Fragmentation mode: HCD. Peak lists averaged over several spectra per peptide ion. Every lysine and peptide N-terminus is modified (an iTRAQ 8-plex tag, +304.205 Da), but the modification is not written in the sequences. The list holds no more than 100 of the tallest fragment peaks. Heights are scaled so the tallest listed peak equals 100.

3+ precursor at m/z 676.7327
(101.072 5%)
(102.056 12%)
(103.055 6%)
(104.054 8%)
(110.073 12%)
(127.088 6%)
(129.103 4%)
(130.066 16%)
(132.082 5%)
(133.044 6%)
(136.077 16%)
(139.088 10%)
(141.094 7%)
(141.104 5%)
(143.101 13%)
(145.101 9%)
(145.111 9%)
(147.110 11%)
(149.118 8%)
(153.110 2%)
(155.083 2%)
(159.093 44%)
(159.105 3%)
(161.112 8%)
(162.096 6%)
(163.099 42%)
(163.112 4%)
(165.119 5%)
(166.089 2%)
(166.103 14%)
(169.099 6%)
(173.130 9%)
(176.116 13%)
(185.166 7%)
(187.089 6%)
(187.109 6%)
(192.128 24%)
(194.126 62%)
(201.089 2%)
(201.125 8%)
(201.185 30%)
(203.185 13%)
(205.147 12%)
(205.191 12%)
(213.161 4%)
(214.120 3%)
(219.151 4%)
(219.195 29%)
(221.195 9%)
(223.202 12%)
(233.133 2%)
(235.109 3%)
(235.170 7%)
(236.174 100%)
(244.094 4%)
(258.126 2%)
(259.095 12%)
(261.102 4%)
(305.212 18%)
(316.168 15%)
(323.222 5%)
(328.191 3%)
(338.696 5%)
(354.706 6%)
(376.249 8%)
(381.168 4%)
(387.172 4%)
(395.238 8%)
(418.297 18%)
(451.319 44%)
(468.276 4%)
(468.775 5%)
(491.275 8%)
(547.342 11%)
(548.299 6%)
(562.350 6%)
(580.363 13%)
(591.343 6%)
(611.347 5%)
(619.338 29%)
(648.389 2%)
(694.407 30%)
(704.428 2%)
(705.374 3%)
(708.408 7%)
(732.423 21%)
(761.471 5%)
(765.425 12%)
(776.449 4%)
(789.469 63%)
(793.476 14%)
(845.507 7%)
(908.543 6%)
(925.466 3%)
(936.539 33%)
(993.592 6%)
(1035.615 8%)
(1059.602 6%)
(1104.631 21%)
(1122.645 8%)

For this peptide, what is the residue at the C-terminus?
K = lysine.

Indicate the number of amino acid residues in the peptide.
12 residues in total.

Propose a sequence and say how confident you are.
LEELFVSLVNEK (confidence 0.99)

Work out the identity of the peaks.
y1 +K at 451.319, y2 +E at 580.363, y3 +N at 694.407, y4 +V at 793.476, y6 +SL at 993.592, b1 +L at 418.297, b2 +E at 547.342, b4 +EL at 789.469, b5 +F at 936.539, b6 +V at 1035.615, b7 +S at 1122.645, y2-H2O at 562.350, y4-NH3 at 776.449, y10-H2O++ at 732.423, b7-H2O at 1104.631, a3 at 648.389, a4 at 761.471, a5 at 908.543, imm(E) at 102.056, tag ion at 305.212